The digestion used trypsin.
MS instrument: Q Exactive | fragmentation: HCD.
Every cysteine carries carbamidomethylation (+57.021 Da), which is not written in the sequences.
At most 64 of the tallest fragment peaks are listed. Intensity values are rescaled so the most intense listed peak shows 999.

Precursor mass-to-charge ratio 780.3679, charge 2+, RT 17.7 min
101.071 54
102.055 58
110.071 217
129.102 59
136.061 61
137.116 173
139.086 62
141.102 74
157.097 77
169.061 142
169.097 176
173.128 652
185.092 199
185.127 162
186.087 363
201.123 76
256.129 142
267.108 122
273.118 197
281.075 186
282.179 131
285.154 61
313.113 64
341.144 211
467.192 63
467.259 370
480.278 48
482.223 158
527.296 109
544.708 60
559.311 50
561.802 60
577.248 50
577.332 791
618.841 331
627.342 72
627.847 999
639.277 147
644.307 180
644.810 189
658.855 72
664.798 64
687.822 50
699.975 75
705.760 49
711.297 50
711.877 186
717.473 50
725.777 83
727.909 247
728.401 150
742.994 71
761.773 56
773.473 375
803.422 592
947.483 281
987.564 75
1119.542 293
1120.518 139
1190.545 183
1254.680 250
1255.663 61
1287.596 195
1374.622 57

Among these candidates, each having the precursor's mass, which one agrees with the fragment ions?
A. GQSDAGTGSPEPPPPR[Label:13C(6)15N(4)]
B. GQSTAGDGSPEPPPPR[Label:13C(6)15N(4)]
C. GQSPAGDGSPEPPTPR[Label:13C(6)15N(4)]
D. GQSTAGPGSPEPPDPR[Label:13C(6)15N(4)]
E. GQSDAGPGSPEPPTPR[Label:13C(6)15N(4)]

GQSPAGDGSPEPPTPR[Label:13C(6)15N(4)], choice C. Matched b and y ions stand at 7 for A, 7 for B, 13 for C, 7 for D and 11 for E.

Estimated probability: 0.99
Ions assigned: 101.071 [imm Q]; 102.055 [imm E]; 169.061 [b2-NH3]; 185.127 [y1]; 186.087 [b2]; 256.129 [int(SPA)]; 273.118 [b3]; 282.179 [y2]; 341.144 [int(PAGD)]; 480.278 [y4]; 559.311 [y5-H2O]; 577.332 [y5]; 644.307 [y13++]; 644.810 [y13++ 13C]; 687.822 [y14++]; 803.422 [y7]; 947.483 [y9]; 1119.542 [y11]; 1190.545 [y12]; 1287.596 [y13]; 1374.622 [y14]